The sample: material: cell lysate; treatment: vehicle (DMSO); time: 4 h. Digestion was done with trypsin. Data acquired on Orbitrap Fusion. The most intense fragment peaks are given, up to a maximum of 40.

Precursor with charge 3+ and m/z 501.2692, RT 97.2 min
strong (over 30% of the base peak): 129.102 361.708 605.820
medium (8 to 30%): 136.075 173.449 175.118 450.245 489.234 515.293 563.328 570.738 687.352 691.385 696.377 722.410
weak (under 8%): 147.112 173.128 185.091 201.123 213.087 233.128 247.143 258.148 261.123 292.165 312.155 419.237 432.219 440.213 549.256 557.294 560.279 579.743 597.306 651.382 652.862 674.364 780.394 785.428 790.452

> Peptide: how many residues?
Residue count: 11.

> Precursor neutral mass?
1500.786 Da; that is (m/z − 1.00728) times 3.

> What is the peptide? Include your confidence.
* KYPYIDFRPFR - firm

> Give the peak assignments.
136.08  imm. Y
175.12  y1
233.13  internal YP-CO
261.12  internal YP
292.17  b2
361.71  y5^2
419.24  y3
489.23  internal PYID
557.29  y8^2
597.31  y9-NH3^2
605.82  y9^2
687.35  y10^2
722.41  y5
780.39  b6

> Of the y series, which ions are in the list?
y1, y3, y5, y8, y9 and y10.

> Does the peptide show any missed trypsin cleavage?
1, located after K1.

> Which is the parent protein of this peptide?
ATP-binding cassette domain-containing protein (ABID13_001778, A0A3E2VEN5, Enterocloster citroniae), residues 303 to 313 (shared; other genes: 1).

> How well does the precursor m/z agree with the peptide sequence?
Calculated m/z: 501.2699; error: -1.3 ppm.